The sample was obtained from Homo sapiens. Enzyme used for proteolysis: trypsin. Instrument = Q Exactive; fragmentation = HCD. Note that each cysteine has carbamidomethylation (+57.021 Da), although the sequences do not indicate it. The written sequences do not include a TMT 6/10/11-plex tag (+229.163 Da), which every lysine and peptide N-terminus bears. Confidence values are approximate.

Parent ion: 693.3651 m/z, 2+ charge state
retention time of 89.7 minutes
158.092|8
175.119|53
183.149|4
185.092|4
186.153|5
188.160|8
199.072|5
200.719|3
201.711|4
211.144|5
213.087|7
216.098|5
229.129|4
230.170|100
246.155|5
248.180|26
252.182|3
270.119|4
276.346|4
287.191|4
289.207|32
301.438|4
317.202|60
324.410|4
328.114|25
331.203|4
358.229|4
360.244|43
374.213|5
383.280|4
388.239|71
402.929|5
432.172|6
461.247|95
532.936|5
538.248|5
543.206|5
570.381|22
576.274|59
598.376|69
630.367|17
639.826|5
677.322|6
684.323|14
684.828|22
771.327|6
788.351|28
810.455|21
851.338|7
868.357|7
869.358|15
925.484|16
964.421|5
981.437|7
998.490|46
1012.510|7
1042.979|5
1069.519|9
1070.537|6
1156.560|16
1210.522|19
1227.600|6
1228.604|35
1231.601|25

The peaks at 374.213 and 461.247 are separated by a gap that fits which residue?
The gap equals 87.034 and corresponds to serine (S), which has a residue mass of 87.032.

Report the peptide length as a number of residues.
Number of residues: 11.

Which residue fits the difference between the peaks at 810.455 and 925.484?
The residue matching the gap of 115.029 is aspartate (D), residue mass 115.027.

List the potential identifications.
SAPLPN[Deamidated]DSQAR
Reliability: almost certain

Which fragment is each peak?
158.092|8 [y1-NH3]
175.119|53 [y1]
183.149|4 [internal PL-CO]
185.092|4 [internal PN[Deamidated]-CO]
186.153|5 [?]
188.160|8 [?]
199.072|5 [?]
200.719|3 [?]
201.711|4 [?]
211.144|5 [internal PL]
213.087|7 [internal PN[Deamidated]]
216.098|5 [internal SQ]
229.129|4 [y2-NH3]
230.170|100 [whole tag]
246.155|5 [y2]
248.180|26 [?]
252.182|3 [?]
270.119|4 [?]
276.346|4 [?]
287.191|4 [?]
289.207|32 [a1]
301.438|4 [?]
317.202|60 [b1]
324.410|4 [?]
328.114|25 [internal PN[Deamidated]D]
331.203|4 [?]
358.229|4 [?]
360.244|43 [a2]
374.213|5 [y3]
383.280|4 [?]
388.239|71 [b2]
402.929|5 [?]
432.172|6 [?]
461.247|95 [y4]
532.936|5 [?]
538.248|5 [internal PLPN[Deamidated]D]
543.206|5 [internal PN[Deamidated]DSQ]
570.381|22 [a4]
576.274|59 [y5]
598.376|69 [b4]
630.367|17 [?]
639.826|5 [?]
677.322|6 [?]
684.323|14 [?]
684.828|22 [?]
771.327|6 [y7-NH3]
788.351|28 [y7]
810.455|21 [b6]
851.338|7 [?]
868.357|7 [?]
869.358|15 [?]
925.484|16 [b7]
964.421|5 [?]
981.437|7 [?]
998.490|46 [y9]
1012.510|7 [b8]
1042.979|5 [?]
1069.519|9 [y10]
1070.537|6 [?]
1156.560|16 [?]
1210.522|19 [?]
1227.600|6 [?]
1228.604|35 [?]
1231.601|25 [?]